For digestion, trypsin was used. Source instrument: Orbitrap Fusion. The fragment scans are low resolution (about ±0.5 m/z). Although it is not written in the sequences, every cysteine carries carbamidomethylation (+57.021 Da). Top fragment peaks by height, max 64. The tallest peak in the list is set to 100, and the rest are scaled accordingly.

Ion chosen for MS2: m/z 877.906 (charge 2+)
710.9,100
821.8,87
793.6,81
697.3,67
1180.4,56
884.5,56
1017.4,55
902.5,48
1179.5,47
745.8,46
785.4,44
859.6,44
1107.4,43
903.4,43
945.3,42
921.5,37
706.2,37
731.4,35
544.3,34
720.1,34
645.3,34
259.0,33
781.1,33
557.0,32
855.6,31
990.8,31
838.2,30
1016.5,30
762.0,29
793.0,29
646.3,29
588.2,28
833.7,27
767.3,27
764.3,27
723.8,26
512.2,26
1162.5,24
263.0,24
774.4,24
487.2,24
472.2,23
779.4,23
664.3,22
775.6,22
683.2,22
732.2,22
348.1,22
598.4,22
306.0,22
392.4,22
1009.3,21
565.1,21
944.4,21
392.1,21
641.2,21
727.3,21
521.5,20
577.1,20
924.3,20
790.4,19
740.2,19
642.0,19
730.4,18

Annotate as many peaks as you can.
544.3 y5 | 645.3 y6 | 774.4 y7 | 902.5 y8 | 1016.5 y9 | 1179.5 y10 | 1162.5 y10-NH3 | 487.2 b4-H2O | 348.1 a3

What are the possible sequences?
IDM[Oxidation]EAYNQETAGLQR
Estimated probability: 99%

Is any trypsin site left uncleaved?
No missed sites.